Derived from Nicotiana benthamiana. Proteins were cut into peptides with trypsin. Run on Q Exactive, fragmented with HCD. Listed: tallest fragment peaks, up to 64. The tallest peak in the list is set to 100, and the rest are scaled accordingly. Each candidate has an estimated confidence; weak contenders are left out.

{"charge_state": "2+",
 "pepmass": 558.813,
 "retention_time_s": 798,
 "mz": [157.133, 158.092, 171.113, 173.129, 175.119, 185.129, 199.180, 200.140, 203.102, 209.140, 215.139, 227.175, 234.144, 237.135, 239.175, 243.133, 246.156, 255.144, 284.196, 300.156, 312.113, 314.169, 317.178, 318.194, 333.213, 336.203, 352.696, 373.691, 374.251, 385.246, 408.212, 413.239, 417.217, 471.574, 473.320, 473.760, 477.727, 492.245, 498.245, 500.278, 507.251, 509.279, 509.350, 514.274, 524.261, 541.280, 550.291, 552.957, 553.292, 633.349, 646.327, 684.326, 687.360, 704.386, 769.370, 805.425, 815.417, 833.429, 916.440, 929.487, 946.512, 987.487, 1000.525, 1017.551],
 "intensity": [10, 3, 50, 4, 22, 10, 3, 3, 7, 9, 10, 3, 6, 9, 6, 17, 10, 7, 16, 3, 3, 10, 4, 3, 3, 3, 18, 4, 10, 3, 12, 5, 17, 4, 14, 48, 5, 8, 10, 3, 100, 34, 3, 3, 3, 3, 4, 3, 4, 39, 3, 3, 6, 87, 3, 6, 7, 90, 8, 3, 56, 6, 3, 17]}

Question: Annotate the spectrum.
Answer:
int(AL-CO)	157.133
y1-NH3	158.092
b2	171.113
y1	175.119
int(AL)	185.129
int(KA)	200.140
int(LE-CO)	215.139
int(LE)	243.133
y2	246.156
b3	284.196
int(ALE)	314.169
y5++	317.178
y6++	352.696
y3	374.251
a4	385.246
y7-H2O++	408.212
b4	413.239
y7++	417.217
y4	473.320
y8++	473.760
y9-H2O++	500.278
y9++	509.279
y5	633.349
y6-NH3	687.360
y6	704.386
y7-H2O	815.417
y7	833.429
y8-NH3	929.487
y8	946.512
y9-NH3	1000.525
y9	1017.551

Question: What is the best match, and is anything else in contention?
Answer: {"VALEAC[+57.0215]VKAR": "99%"}

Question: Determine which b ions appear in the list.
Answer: b2, b3 and b4.

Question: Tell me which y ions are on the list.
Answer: y1, y2, y3, y4, y5, y6, y7, y8 and y9.

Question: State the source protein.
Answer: Ribulose bisphosphate carboxylase large chain (rbcL, Q3C1J4, Nicotiana sylvestris), residues 422 to 431 (not unique: other genes encoding it, 1).

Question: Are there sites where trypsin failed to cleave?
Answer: Count: 1. Location: after K8.